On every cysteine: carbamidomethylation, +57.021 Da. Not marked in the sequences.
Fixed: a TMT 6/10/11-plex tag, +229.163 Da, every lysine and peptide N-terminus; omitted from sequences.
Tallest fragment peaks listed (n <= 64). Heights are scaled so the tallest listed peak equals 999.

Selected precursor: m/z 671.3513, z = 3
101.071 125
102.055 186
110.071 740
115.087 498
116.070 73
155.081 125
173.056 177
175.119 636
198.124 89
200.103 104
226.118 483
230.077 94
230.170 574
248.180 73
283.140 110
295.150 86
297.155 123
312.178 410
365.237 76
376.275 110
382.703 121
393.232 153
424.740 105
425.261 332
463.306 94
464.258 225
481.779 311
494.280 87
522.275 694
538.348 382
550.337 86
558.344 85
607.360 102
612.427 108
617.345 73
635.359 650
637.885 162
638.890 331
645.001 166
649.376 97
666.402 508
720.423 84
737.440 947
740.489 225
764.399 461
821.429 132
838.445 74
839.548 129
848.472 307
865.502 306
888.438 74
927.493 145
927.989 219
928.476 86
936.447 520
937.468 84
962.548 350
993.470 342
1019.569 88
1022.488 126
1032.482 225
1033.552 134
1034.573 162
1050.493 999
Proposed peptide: YEIEGN(+0.98)GGPQAQLLHR (prob. 98%)
Elemental formula: C85[13C]4H139N24[15N]O28 | Calculated monoisotopic mass: 2011.0326 Da | Precursor error: -0.3 ppm | Cleavages seen: 15 of 15 | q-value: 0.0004 | Protein's organism: Gallus gallus | Neutral mass: 2011.032 Da | Order not shown by the fragments: none
Peaks accounted for: immonium Q (101.071), immonium E (102.055), immonium H (110.071), internal-GP (155.081), internal-GN(+0.98) (173.056), y1 (175.119), internal-PQ-CO (198.124), internal-QA (200.103), internal-PQ (226.118), internal-GN(+0.98)G (230.077), whole tag (230.170), internal-GPQ (283.140), y2-NH3 (295.150), internal-PQA (297.155), y2 (312.178), a1 (365.237), b1 (393.232), y7-NH3 2+ (424.740), y3 (425.261), y8 2+ (481.779), a2 (494.280), b2 (522.275), y4 (538.348), a3 (607.360), b3-H2O (617.345), b3 (635.359), y5-NH3 (649.376), y5 (666.402), y6 (737.440), b4 (764.399), b5 (821.429), y7-NH3 (848.472), y7 (865.502), b6 (936.447), y8 (962.548), b7 (993.470), y9 (1019.569), b8-H2O (1032.482), b8 (1050.493)

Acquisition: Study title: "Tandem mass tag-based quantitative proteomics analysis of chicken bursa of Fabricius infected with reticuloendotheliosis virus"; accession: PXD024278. In terms of species, the sample is from Gallus gallus. Sample conditions: strain: specific-pathogen-free chicken; material: bursa of Fabricius; fraction: 5. Protease for the digest: trypsin. Spectra were acquired by HCD fragmentation; the instrument was Q Exactive Plus.